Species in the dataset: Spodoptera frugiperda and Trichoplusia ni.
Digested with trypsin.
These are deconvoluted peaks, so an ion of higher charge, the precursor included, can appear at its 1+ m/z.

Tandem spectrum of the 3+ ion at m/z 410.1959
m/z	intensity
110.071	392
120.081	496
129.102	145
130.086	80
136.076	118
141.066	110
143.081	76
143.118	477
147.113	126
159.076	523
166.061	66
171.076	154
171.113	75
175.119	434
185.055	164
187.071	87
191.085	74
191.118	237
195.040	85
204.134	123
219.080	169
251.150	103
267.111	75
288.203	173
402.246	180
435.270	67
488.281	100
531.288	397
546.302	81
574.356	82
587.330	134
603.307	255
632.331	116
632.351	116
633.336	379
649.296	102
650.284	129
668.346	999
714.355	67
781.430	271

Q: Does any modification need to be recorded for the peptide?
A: Nope.

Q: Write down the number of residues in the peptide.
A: 10 residues.

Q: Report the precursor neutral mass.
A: 1227.566 Da, which is the difference m/z − 1.00728 multiplied by 3.

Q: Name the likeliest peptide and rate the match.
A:
1. DNSMIHELNR 98%

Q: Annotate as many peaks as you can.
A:
175.119 → y_1
402.246 → y_3
531.288 → y_4
668.346 → y_5
781.430 → y_6
110.071 → immonium H

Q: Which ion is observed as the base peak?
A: It is y_5 at m/z 668.346: the last 5 residues (HELNR), charge 1+.

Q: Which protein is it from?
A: Protein transport protein Sec61 subunit alpha (LOC118262154, A0A2H1V1C7, Spodoptera frugiperda), residues 406 to 415; it is shared, with other genes numbering 1.

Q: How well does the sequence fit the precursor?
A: The calculated m/z equals 410.1961; accordingly, the error equals -0.6 ppm.

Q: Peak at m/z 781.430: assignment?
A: The ion y_6 accounts for m/z 781.430: the last 6 residues (IHELNR), charge 1+.